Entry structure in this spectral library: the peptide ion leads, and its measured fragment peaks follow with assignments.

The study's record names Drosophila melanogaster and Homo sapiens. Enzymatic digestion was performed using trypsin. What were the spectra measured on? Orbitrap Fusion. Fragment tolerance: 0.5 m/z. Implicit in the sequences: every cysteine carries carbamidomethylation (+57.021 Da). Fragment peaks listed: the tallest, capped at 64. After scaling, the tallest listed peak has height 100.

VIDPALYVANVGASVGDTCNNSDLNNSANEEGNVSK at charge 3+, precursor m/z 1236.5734
169.13	20.3
185.13	48.0 a2
186.09	17.8
213.21	28.8 b2 or b4++
216.17	23.2
229.00	17.8
234.09	91.0 y2
282.10	48.9
284.08	34.5
285.13	24.9
286.02	20.3
328.16	29.8 b3
333.20	27.1 y3
354.07	18.5
356.12	19.3
396.38	19.4
397.16	32.6
412.07	18.1
445.19	27.5
447.26	27.1 y4
451.16	19.4
496.20	46.5 b5
504.16	100.0 y5
505.18	27.4 y5 isotope
544.21	66.7
560.08	27.9
609.27	37.3 b6
610.28	21.3
615.22	19.7 y6-H2O
633.20	65.0 y6
634.21	17.9 y6 isotope
643.18	18.9
659.24	33.9
660.17	22.2
673.11	18.4
714.32	20.8
730.20	35.5
754.98	18.5
758.21	26.9
759.36	17.5
762.26	39.6 y7
763.09	17.2 y7 isotope
772.38	80.4 b7
773.27	37.9 b7 isotope
828.31	26.3
829.40	25.4
848.04	19.8
871.34	63.7 b8
872.37	40.2 b8 isotope
876.26	54.4 y8
877.27	27.7 y8 isotope
942.37	18.3 b9
943.34	42.7
947.36	27.3 y9
1027.95	17.2
1034.36	54.0 y10
1035.26	32.6 y10 isotope
1056.25	17.6
1111.52	19.3
1148.44	31.7 y11
1155.74	42.0
1156.55	23.1
1170.63	23.3
1172.19	19.4
Confidence: near certain

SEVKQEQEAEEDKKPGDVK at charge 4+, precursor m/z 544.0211
125.96	10.7
129.08	100.0 y1-H2O
130.09	20.5
135.98	19.4
147.05	26.8 y1
153.96	11.2
170.99	21.5
189.06	51.1 a2
217.07	38.0 b2
226.02	11.2
228.11	17.4 y2-H2O
246.11	66.4 y2
347.81	42.6
359.56	14.0
386.14	17.0
413.40	11.2
432.22	12.8
442.85	11.6
443.82	11.0
472.12	14.1
480.30	12.8
486.01	11.9
491.02	10.9
494.93	11.6
497.31	18.6
501.06	10.9
508.92	11.7
515.17	36.7 y5 or b9++
516.34	15.2
520.54	10.8
526.02	13.6
526.89	10.6
538.11	13.1
539.23	11.4
540.22	15.6
551.86	11.9
555.26	11.2 b5-NH3
561.40	10.5
572.43	19.1
608.33	26.7 y11++
609.11	13.1
620.02	28.4
620.98	19.1
631.82	11.8
633.82	13.5
641.32	14.8
643.15	14.6
647.34	21.9
653.14	39.5 y17+++
653.87	17.3
658.21	11.8
663.96	20.7
671.30	10.6
672.56	16.4
673.28	20.6 a6 or y12++
690.43	16.0
702.21	15.5 b12++
706.61	13.9
728.43	19.7
806.97	13.0
848.29	12.2
856.41	26.8
857.18	14.0
865.46	18.3 y15++
Confidence: near certain

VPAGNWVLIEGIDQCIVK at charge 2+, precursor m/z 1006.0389
129.10	27.3 y1-H2O
130.06	24.1
147.10	30.5 y1
169.09	24.5 a2
187.09	22.1
197.10	29.9 b2
239.09	22.6
246.15	39.5 y2
329.12	19.4
340.12	41.7
359.20	21.1 y3
422.20	23.0 b5-NH3
439.16	31.5 b5
474.14	23.5
498.16	26.0
509.16	21.8
515.17	31.6
519.25	26.3 y4
526.14	42.8
545.28	27.0
580.16	24.1
597.21	52.9 a6
608.26	70.6 b6-NH3
609.15	28.6 b6-NH3 isotope
616.22	20.1
625.20	88.1 b6
626.25	24.5 b6 isotope
647.18	48.3 y5
679.26	33.0
696.29	25.0 a7
707.24	53.9 b7-NH3
721.28	38.4
724.31	62.5 b7
725.25	20.1 b7 isotope
730.26	33.8
738.27	26.8
762.29	47.3 y6
817.46	24.9
820.25	25.1 b8-NH3
826.91	26.2
837.29	44.4 b8
841.33	23.9
851.34	19.9
858.31	37.5
859.49	21.9
868.35	19.7
874.26	29.9
875.27	21.6
932.39	95.1 y8
933.35	38.9 y8 isotope
950.41	45.8 b9
956.54	53.6 y17++
957.37	42.4
997.16	23.3 parent-H2O++
1043.40	23.3 y9-H2O
1061.42	100.0 y9
1062.36	46.7 y9 isotope
1079.53	21.6 b10
1085.43	28.7
1086.55	20.2
1156.51	27.4 y10-H2O
1174.47	71.7 y10
1175.43	37.8 y10 isotope
1287.61	42.7 y11
Confidence: near certain

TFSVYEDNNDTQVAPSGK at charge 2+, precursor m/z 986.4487
129.06	22.9 y1-H2O
136.01	7.8 imm Y
159.02	7.9
175.08	11.7
204.16	9.8 y2
221.08	20.9 a2
226.08	10.6
228.05	10.2
249.03	27.6 b2
291.14	9.5 y3
292.06	8.8
318.09	30.2 b3-H2O
319.02	13.8
336.06	8.8 b3
341.06	6.5
350.01	9.9
370.20	12.7 y4-H2O
376.06	9.0
378.05	6.6
388.13	100.0 y4
389.10	33.5 y4 isotope
417.04	20.3 b4-H2O
441.12	10.5 y5-H2O
444.27	8.0
459.08	63.6 y5
460.07	7.1 y5 isotope
533.84	7.5
539.40	7.3
546.12	6.5
558.09	6.5
559.99	8.2
574.76	6.8
599.05	15.7
600.17	19.4
644.44	11.4
689.06	6.5
714.04	6.5
727.64	7.3
738.63	8.5
742.01	8.1
787.39	16.5 y8
789.39	11.5
803.67	8.8
873.11	15.0
881.94	7.5
888.25	13.1
900.95	7.5
906.36	10.4
919.50	12.6
921.04	10.1
927.26	17.3
928.41	22.8 a8
929.14	13.2
937.63	15.6
938.40	29.8 b8-H2O
947.13	6.9
953.26	7.1
1012.18	17.1
1012.94	10.8
1016.35	15.1 y10
1045.20	6.9
1130.87	8.8
1216.38	7.6
1217.33	7.3
Confidence: near certain

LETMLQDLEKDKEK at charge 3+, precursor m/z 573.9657
129.18	30.1 y1-H2O
130.13	17.8
136.13	8.8
147.14	19.5 y1
157.11	20.4
159.08	18.6
175.15	8.0
199.18	22.5
201.16	8.7
205.14	24.0
215.19	71.1 a2
216.17	11.7
217.19	8.2
227.13	8.0
233.16	24.0
242.27	9.3
243.17	39.2 b2
244.17	12.9
258.14	10.1 y2-H2O
276.15	8.9 y2
344.21	14.2 b3
355.16	11.2
357.17	8.1
404.25	13.7 y3
407.26	13.5
408.26	9.8
435.27	9.7
436.22	10.2
493.24	10.1
519.26	11.0 y4
557.41	8.1
558.39	15.3
565.32	10.3
566.96	13.5 y9++
568.09	9.8
580.22	20.2
581.19	17.7
614.54	10.7
623.27	26.9 y10++
623.89	27.3
647.28	12.2 y5
687.30	12.0
688.63	21.4
689.39	19.9
693.22	29.8
694.25	34.0
695.28	15.0
730.57	17.4
739.54	100.0 y12++
740.38	26.5
776.37	9.3 y6
777.36	8.7
785.58	9.2
786.38	9.5
795.08	24.1
796.03	8.0
803.55	17.4
804.41	26.6
807.32	9.7
889.42	9.9 y7
916.36	17.3
1004.38	19.6 y8
1005.38	11.0 y8 isotope
1132.48	8.1 y9
Confidence: near certain

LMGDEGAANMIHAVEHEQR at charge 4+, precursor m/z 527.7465
120.12	15.0
127.06	14.7
129.09	17.4
145.05	11.7
169.10	100.0
170.07	9.7
173.08	25.7
175.08	11.9 y1
183.05	14.8
186.11	9.1
187.10	13.2
200.09	21.8
217.17	74.3 a2
218.18	9.8
233.08	9.3
245.05	18.0 b2
246.11	11.5
261.08	10.9
302.17	11.5 b3 or b6++
303.17	19.3 y2
341.14	24.6
357.20	20.4
425.39	9.0
434.55	9.2
470.29	11.3
474.29	21.1
478.98	10.8
503.30	50.4 y8++
504.21	9.6
518.37	14.9
519.31	9.8
521.44	9.0
558.65	29.0
559.84	17.7
565.29	9.8
569.17	15.1 y4
607.24	18.3
608.26	9.7
625.29	16.9 y10++
636.32	27.7
654.33	8.5
682.34	36.3 y11++
683.43	8.9
698.21	16.6 y5
717.85	60.6 y12++
718.79	13.9
725.38	11.7
753.36	27.6 y13++
754.32	11.3
781.88	74.0 y14++
782.84	19.0
794.28	16.3
797.27	19.1 y6
837.44	15.4
846.39	19.3 y15++
850.28	16.1 y7-H2O
854.39	22.5
855.38	14.7
868.24	31.1 y7
869.24	13.2 y7 isotope
923.46	9.8
932.41	16.4 y17++
1005.32	29.4 y8
1006.30	12.1 y8 isotope
Confidence: near certain